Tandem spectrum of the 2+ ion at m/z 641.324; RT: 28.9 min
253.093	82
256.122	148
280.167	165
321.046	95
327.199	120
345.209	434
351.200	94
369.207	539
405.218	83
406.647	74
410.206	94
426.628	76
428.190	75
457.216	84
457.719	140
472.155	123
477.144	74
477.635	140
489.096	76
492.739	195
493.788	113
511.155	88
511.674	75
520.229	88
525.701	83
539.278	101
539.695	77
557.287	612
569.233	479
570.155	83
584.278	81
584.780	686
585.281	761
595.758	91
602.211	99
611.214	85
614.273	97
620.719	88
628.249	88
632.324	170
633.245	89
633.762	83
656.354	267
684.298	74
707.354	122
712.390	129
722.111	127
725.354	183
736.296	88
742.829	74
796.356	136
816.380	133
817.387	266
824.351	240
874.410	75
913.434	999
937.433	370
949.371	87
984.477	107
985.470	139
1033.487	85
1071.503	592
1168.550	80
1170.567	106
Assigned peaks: y3-H2O at 327.199 | y3 at 345.209 | b4-H2O at 351.200 | b4 at 369.207 | internal APC[+57.0215]V at 428.190 | y8²⁺ at 457.216 | y9²⁺ at 492.739 | y5-H2O at 539.278 | y5 at 557.287 | internal PC[+57.0215]VPD at 569.233 | y11²⁺ at 584.780 | y11²⁺ isotope at 585.281 | prec-H2O²⁺ at 632.324 | y6 at 656.354 | b7-H2O at 707.354 | b7 at 725.354 | y7 at 816.380 | y8 at 913.434 | b9 at 937.433 | y9 at 984.477 | y10 at 1071.503 | y11 at 1168.550
Proposed peptide: LPSAPC[+57.0215]VPDPTK
Match confidence: 99%
Modifications: carbamidomethylation on C6
Calculated monoisotopic mass: 1280.6435 Da
Backbone bonds with an ion: 8 of 11
Precursor neutral mass: 1280.633 Da
Order taken from the database: P8-D9, P10-K12

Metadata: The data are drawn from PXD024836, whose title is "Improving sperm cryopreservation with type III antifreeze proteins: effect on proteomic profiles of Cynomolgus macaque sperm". Sample details: organism: Macaca fascicularis; material: sperm. Digestion was done with trypsin. The instrument used was timsTOF Pro.